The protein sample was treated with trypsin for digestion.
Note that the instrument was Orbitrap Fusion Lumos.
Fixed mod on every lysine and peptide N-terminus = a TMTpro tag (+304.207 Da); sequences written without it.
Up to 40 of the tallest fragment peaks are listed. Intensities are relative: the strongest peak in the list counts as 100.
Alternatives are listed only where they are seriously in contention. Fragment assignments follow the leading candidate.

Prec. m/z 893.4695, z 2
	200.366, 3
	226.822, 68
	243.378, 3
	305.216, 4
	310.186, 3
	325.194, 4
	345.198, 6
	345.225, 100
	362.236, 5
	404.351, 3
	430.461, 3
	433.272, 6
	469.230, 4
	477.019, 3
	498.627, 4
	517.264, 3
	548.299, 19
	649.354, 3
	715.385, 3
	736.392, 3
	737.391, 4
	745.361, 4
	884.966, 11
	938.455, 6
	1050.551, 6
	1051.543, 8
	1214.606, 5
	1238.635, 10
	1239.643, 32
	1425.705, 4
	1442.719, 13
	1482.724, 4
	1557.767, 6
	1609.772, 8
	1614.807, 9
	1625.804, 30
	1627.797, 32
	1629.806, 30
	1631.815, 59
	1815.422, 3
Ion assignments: 345.225: y3; 1238.635: y11; 362.236: b1; 433.272: b2; 548.299: b3; 649.354: b4; 1050.551: b8; 517.264: y9-NH3++; 884.966: precursor-NH3++; 305.216: tag ion
Proposed peptide: GADTSNSIYIDGIR (secure, 99%)
Molecular formula: C70[13C]7H125N19[15N]2O27
Theoretical neutral mass: 1784.9229 Da
Precursor mass error: +0.8 ppm
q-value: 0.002
Order taken from the database: S5-I8, Y9-D11, G12-R14